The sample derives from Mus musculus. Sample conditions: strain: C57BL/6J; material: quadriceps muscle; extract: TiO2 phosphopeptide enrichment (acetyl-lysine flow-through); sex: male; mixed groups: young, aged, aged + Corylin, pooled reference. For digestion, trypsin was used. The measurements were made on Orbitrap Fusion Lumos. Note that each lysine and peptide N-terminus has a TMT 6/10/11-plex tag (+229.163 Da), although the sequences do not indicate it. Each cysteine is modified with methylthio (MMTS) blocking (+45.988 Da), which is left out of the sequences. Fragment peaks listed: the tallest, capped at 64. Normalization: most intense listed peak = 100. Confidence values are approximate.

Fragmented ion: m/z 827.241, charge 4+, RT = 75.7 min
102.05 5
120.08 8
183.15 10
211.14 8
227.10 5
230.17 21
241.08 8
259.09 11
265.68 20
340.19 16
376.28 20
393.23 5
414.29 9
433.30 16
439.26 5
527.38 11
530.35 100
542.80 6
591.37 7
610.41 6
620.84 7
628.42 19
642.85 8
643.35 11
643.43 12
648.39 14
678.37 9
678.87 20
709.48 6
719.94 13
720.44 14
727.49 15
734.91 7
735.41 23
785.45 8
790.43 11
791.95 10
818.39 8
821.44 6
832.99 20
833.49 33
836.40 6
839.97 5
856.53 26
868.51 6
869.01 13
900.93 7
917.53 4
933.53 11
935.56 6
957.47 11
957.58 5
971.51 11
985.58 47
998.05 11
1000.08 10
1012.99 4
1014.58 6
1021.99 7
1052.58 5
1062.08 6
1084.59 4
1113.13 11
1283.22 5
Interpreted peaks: y1 +K at 376.28, y2 +G at 433.30, y3 +P at 530.35, y3(2+) at 265.68, y4 +L at 643.43, b2 +AL at 414.29, b3 +L at 527.38, b4 +T at 628.42, b5 +V at 727.49, b6 +Q[Deamidated] at 856.53, b7 +E at 985.58, b13(2+) at 935.56, b14(2+) +E at 1000.08, b16(2+) +PE at 1113.13, b4-18 at 610.41, b5-18 at 709.48, a7 at 957.58, int PL-28 at 183.15, int PL at 211.14, int EP at 227.10, int Q[Deamidated]E-18 at 241.08, int Q[Deamidated]E at 259.09, int EPL at 340.19, int PLEV at 439.26, int PSFVKE at 917.53, Imm-E at 102.05, Imm-F at 120.08, intact tag at 230.17
Interpretation: ALLTVQ[Deamidated]EPPSFVKEPEPLEVLPGK
Estimated confidence: very high, 99%
Close rivals: none
Modified residues: deamidation on Q6
Formula: C146[13C]12H256N29[15N]3O43
Calculated mass: 3304.9143 Da
Intensity explained: 55%
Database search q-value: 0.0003
Source protein: Titin (Ttn, A2ASS6)
Taxon: Mus musculus
Observed mass: 3304.935 Da